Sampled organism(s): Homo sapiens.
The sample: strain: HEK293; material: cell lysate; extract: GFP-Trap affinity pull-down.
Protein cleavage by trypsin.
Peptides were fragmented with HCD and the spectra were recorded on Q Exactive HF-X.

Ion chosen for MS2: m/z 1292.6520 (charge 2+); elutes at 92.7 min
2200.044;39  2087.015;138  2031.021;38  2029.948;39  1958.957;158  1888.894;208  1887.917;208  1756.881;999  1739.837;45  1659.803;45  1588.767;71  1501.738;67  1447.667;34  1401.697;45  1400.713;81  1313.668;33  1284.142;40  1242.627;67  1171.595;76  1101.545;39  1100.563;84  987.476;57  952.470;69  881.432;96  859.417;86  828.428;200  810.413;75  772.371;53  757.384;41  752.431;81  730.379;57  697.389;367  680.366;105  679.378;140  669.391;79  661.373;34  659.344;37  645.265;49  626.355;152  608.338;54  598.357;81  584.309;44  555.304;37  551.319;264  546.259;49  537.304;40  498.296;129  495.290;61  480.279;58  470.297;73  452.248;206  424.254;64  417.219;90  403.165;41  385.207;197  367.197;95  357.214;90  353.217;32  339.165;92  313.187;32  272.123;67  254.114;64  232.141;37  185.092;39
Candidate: PSSLLGAAMPASTSAAALQEALENAGR
Confidence: confident, 98%
PTMs: none
Molecular formula: C108H182N32O39S
Calculated mass: 2583.2963 Da
Explained intensity: 72%
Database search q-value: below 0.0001
Source protein: Nuclear pore complex protein Nup155 (NUP155, O75694)
Position in protein: 2-28
Taxon: Homo sapiens
Precursor neutral mass: 2583.289 Da
Stretches of unproven order: P1-S2, N24-A25, G26-R27
Peak identities:
2200.044;39(?)  2087.015;138(y22)  2031.021;38(?)  2029.948;39(?)  1958.957;158(y20)  1888.894;208(?)  1887.917;208(y19)  1756.881;999(y18)  1739.837;45(y18-NH3)  1659.803;45(y17)  1588.767;71(y16)  1501.738;67(y15)  1447.667;34(?)  1401.697;45(?)  1400.713;81(y14)  1313.668;33(y13)  1284.142;40(prec-NH3++)  1242.627;67(y12)  1171.595;76(y11)  1101.545;39(?)  1100.563;84(y10)  987.476;57(y9)  952.470;69(?)  881.432;96(?)  859.417;86(y8)  828.428;200(b9)  810.413;75(b9-H2O)  772.371;53(?)  757.384;41(?)  752.431;81(?)  730.379;57(y7)  697.389;367(b8)  680.366;105(?)  679.378;140(b8-H2O)  669.391;79(a8)  661.373;34(?)  659.344;37(y6)  645.265;49(?)  626.355;152(b7)  608.338;54(b7-H2O)  598.357;81(a7)  584.309;44(?)  555.304;37(b6)  551.319;264(?)  546.259;49(y5)  537.304;40(b6-H2O)  498.296;129(b5)  495.290;61(?)  480.279;58(b5-H2O)  470.297;73(a5)  452.248;206(?)  424.254;64(?)  417.219;90(y4)  403.165;41(?)  385.207;197(b4)  367.197;95(b4-H2O)  357.214;90(a4)  353.217;32(?)  339.165;92(?)  313.187;32(int ALQ)  272.123;67(b3)  254.114;64(b3-H2O)  232.141;37(y2)  185.092;39(b2)